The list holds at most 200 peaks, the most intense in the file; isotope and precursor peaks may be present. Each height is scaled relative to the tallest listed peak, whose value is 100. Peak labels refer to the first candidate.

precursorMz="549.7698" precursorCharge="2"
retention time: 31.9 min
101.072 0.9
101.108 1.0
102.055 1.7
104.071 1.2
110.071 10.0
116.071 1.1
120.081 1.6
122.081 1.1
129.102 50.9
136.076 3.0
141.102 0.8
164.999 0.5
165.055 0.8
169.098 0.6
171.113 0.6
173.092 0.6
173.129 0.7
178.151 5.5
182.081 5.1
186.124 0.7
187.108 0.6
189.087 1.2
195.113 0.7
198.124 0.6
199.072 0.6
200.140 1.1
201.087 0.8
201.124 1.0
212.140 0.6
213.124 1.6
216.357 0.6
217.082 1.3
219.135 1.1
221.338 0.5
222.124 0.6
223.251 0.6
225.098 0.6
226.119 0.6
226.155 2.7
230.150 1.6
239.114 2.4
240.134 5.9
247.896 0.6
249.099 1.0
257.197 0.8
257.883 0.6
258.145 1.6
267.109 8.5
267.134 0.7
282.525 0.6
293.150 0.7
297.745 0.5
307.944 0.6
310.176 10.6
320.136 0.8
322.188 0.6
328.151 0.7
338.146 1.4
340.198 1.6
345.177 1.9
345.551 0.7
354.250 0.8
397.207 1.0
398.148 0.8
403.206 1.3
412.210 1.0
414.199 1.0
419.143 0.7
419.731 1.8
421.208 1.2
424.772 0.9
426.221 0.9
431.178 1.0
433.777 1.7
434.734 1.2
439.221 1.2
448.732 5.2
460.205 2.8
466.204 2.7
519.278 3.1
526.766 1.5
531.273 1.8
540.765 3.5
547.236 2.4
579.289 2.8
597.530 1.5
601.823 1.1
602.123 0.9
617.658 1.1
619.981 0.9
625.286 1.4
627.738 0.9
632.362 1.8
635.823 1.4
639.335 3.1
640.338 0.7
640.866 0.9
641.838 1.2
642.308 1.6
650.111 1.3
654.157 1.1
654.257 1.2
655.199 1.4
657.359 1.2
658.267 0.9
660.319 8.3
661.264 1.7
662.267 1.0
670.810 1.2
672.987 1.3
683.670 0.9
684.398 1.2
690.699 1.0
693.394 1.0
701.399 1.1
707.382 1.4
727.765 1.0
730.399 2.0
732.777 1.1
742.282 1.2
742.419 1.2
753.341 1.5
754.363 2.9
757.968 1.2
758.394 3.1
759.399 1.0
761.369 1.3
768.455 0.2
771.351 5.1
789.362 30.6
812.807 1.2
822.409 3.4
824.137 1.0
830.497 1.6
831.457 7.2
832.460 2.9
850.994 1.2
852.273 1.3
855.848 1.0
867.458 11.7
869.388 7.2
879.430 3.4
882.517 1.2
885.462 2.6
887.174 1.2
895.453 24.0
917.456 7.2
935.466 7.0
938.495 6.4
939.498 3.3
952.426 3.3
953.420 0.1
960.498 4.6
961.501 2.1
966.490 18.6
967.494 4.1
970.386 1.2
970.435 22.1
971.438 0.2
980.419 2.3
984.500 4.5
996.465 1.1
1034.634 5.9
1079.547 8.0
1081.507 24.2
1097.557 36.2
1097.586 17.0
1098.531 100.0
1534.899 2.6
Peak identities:
182.081: y1 +Y
310.176: y2 +K
439.221: y3 +E
639.335: y5 +SL
754.363: y6 +D
869.388: y7 +D
970.435: y8 +T
230.150: b2 +KT
345.177: b3 +D
460.205: b4 +D
547.236: b5 +S
660.319: b6 +L
789.362: b7 +E
917.456: b8 +K
293.150: y2-NH3
421.208: y3-H2O
952.426: y8-H2O
212.140: b2-H2O
213.124: b2-NH3
328.151: b3-NH3
642.308: b6-H2O
771.351: b7-H2O
101.108: a1
761.369: a7
540.765: p-H2O 2+
1098.531: p
419.143: TDDS internal
431.178: DDSL internal
102.055: immonium E
136.076: immonium Y
640.338: y5 isotope
971.438: y8 isotope
Candidate: KTDDSLEKY
Certainty: 99%
Runners-up: none found
Modifications: none
Theoretical neutral mass: 1097.5241 Da
Precursor error: +0.9 ppm
Bonds covered: 8 of 8
Source protein: Chromodomain-helicase-DNA-binding protein 9 (CHD9, Q3L8U1)
Position in protein: 1878-1886
Taxon: Homo sapiens
Measured neutral mass: 1097.525 Da
Order taken from the database: none

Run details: The sample was sourced from Homo sapiens. Recorded for this sample: strain: HCT116; material: colon cancer cells. No digest: the peptides were measured without adding a protease. Data acquired on Orbitrap Fusion Lumos.